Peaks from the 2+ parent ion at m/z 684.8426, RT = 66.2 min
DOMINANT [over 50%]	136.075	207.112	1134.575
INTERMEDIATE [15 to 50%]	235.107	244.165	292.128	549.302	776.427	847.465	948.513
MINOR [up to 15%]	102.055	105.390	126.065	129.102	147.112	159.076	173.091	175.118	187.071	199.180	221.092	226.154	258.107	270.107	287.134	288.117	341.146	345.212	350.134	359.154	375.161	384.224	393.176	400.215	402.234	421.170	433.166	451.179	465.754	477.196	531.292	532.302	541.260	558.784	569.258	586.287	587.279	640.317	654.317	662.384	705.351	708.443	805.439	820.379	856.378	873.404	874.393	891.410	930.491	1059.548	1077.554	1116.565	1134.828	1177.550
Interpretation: AYGETANIFGTPK [0.99]
Modifications: none | Elemental formula: C62H93N15O20 | Mass error: -1.1 ppm | Explained intensity: 90% | Cleavages seen: 11 of 12 | Residues the ladder does not order: A1-Y2
Peak labels:
y1	147.112
y2	244.165
y3	345.212
y4	402.234
y5	549.302
y6	662.384
y7	776.427
y8	847.465
y9	948.513
y10	1077.554
y11	1134.575
b2	235.107
b3	292.128
b4	421.170
b8	820.379
y1-H2O	129.102
y2-H2O	226.154
y4-H2O	384.224
y5-H2O	531.292
y9-H2O++	465.754
y10-H2O	1059.548
y11-H2O	1116.565
y11-H2O++	558.784
y12-H2O++	640.317
a2	207.112
a4	393.176
int(GT)	159.076
int(TA)	173.091
int(GE)	187.071
int(YG)	221.092
int(GET-H2O)	270.107
int(TAN)	287.134
int(GET)	288.117
int(YGE)	350.134
int(GETA)	359.154
int(TANI)	400.215
int(YGET)	451.179
E immonium	102.055
Y immonium	136.075

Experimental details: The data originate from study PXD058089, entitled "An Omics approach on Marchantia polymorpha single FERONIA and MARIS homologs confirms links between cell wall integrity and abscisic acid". The sample under study is from Marchantia polymorpha. The protein sample was treated with trypsin for digestion. Data were collected with HCD fragmentation on Q Exactive Plus.